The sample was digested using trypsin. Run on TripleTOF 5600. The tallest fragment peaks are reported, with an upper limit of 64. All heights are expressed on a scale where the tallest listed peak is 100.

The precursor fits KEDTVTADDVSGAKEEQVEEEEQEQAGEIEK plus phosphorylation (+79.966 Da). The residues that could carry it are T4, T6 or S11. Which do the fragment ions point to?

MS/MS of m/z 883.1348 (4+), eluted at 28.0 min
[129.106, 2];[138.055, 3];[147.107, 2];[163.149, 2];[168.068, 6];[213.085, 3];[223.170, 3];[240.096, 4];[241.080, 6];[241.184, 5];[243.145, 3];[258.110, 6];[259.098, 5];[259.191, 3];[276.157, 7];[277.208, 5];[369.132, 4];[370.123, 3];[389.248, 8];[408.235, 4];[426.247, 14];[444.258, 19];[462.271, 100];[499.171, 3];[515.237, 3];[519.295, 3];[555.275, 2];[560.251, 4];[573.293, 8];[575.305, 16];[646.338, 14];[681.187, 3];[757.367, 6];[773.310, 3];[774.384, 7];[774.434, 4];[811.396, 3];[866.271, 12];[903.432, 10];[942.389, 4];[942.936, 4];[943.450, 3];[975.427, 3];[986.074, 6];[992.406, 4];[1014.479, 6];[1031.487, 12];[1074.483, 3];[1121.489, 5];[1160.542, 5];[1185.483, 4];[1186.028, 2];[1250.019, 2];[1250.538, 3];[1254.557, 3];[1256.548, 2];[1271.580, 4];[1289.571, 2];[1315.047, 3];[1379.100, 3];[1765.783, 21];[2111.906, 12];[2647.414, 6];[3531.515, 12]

Site: S11. Peptide: KEDTVTADDVS[+79.9663]GAKEEQVEEEEQEQAGEIEK. A fit to b9 at 975.427 and b10 at 1074.483 is obtained with S11 and not with T6. Compatible with b5 at 573.293, b9 at 975.427 and b10 at 1074.483: S11. Not compatible: T4.

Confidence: high
Annotated peaks:
575.31  y5
646.34  y6
2111.91  b19
1031.49  y9
903.43  y8
573.29  b5
276.16  y2
774.38  y7
1014.48  y9-NH3
757.37  y7-NH3
258.11  internal-AGE
1160.54  y10
942.39  b17²⁺
942.94  b18-H3PO4²⁺
240.10  internal-AGE-H2O
1271.58  b13-H3PO4
1185.48  b21²⁺
975.43  b9
1074.48  b10
555.28  b5-H2O
1250.02  b22²⁺
1289.57  y11